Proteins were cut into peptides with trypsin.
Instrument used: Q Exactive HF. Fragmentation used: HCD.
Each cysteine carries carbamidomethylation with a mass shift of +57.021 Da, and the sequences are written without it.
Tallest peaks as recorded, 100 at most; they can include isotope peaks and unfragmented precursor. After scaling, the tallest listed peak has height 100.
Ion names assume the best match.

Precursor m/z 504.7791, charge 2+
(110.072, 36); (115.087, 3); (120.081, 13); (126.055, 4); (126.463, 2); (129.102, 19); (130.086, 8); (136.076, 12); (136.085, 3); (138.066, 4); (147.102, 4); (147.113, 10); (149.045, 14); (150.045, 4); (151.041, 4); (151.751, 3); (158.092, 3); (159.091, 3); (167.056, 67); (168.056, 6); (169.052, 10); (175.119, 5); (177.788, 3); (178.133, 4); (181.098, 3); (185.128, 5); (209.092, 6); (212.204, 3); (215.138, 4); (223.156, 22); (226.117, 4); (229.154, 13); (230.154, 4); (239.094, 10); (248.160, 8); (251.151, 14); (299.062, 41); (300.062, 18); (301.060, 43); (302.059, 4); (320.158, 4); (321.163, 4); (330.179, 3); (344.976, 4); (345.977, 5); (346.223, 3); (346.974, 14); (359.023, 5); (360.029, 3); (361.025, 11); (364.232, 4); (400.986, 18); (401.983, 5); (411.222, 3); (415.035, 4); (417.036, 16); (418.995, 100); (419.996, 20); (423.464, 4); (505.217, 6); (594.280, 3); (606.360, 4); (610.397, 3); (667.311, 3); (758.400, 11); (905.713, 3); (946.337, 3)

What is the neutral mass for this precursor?
The value is 1007.544 Da, the product of (m/z − 1.00728) and 2.

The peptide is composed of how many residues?
Number of residues: 8.

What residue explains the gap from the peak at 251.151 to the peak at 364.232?
The gap is 113.081, which matches leucine or isoleucine (L/I), residue mass 113.084.

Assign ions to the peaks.
imm H = 110.072, imm F = 120.081, y1-H2O = 129.102, y1-NH3 = 130.086, imm Y = 136.076, y1 = 147.113, a2 = 223.156, y2-H2O = 230.154, y2 = 248.160, b2 = 251.151, b3-H2O = 346.223, b3 = 364.232, y3 = 411.222, y6 = 758.400

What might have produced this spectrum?
#1 HIISFYTK (prob. 98%)

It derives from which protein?
Uncharacterized protein (CHLRE_08g362650v5, A0A2K3DGM1), residues 1214 to 1221 (not unique: other genes encoding it, 1).

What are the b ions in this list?
b2 and b3.